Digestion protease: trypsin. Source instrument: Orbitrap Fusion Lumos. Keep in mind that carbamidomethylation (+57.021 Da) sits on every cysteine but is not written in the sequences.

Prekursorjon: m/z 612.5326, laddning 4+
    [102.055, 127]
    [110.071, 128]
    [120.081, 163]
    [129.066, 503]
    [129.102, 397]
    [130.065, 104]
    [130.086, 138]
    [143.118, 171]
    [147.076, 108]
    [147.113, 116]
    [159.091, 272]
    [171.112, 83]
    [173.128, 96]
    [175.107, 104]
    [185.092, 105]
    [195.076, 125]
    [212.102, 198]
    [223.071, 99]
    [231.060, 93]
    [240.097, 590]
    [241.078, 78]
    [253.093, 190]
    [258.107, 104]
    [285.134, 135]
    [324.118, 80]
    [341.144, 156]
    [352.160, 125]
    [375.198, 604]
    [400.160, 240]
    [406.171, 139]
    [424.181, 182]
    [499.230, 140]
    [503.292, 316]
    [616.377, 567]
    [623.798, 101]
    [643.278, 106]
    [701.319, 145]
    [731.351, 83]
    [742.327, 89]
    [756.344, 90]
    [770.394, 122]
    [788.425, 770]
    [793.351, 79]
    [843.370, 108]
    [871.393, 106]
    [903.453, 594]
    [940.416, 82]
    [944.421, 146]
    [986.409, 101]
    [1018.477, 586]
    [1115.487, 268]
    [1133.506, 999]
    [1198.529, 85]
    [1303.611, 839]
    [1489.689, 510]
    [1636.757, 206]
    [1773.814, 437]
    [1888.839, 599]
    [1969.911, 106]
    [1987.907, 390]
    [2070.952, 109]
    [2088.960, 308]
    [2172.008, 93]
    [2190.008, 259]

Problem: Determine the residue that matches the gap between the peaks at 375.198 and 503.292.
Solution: They sit 128.094 apart, and that matches lysine (K) (residue mass 128.095).

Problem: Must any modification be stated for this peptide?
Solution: No, none.

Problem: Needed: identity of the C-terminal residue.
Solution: It is lysine (K).

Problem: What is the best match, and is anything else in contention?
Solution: EQTTVDHFWGLDDDGDLKGGNK [0.99]

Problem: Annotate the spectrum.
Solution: 1133.506 -> y11, 1303.611 -> y13, 788.425 -> y8, 375.198 -> y4, 1888.839 -> y17, 903.453 -> y9, 240.097 -> b2-H2O, 1018.477 -> y10, 616.377 -> y6, 1489.689 -> y14, 1773.814 -> y16, 129.102 -> y1-H2O, 1987.907 -> y18, 503.292 -> y5, 2088.960 -> y19, 159.091 -> immonium W, 1115.487 -> y11-H2O, 2190.008 -> y20, 400.160 -> int. DHF, 1636.757 -> y15, 253.093 -> int. DH, 143.118 -> int. GL-CO, 120.081 -> immonium F, 341.144 -> b3-H2O, 499.230 -> int. VDHF, 130.086 -> y1-NH3, 285.134 -> int. HF, 110.071 -> immonium H, 102.055 -> a1, 352.160 -> int. VDH, 147.113 -> y1, 2070.952 -> y19-H2O, 1969.911 -> y18-H2O, 258.107 -> b2, 623.798 -> y12(2+), 231.060 -> int. DD, 2172.008 -> y20-H2O, 171.112 -> int. GL, 940.416 -> b8-H2O, 793.351 -> b7-H2O

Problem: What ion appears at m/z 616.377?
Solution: Assignment for m/z 616.377: y6, i.e. the last 6 residues (LKGGNK), charge 1+.